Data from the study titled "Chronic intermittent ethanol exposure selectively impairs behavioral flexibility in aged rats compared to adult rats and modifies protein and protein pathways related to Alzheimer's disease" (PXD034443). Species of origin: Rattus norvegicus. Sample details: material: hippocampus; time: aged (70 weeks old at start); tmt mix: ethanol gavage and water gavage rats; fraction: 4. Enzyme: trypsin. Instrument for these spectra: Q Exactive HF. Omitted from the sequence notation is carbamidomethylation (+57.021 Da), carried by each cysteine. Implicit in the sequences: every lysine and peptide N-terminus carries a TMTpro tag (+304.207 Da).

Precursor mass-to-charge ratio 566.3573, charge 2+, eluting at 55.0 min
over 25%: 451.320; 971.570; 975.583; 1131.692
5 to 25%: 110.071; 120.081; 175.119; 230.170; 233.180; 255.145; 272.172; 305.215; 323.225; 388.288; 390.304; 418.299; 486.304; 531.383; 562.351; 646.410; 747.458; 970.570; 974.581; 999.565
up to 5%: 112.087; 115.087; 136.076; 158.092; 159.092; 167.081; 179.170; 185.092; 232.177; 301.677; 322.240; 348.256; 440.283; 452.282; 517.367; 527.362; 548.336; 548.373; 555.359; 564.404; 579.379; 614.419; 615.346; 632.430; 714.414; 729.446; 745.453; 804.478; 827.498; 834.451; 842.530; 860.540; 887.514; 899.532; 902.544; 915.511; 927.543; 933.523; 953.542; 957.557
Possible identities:
1. LVETIPR: 80%
2. LVETLPR: 15%
Peaks accounted for for the first candidate: 112.09 = Imm-R-NH3, 158.09 = y1-NH3, 175.12 = y1, 255.15 = y2-NH3, 272.17 = y2, 305.22 = whole tag, 390.30 = a1, 418.30 = b1, 486.30 = y4, 517.37 = b2, 615.35 = y5, 646.41 = b3, 714.41 = y6, 729.45 = b4-H2O, 747.46 = b4, 842.53 = b5-H2O, 860.54 = b5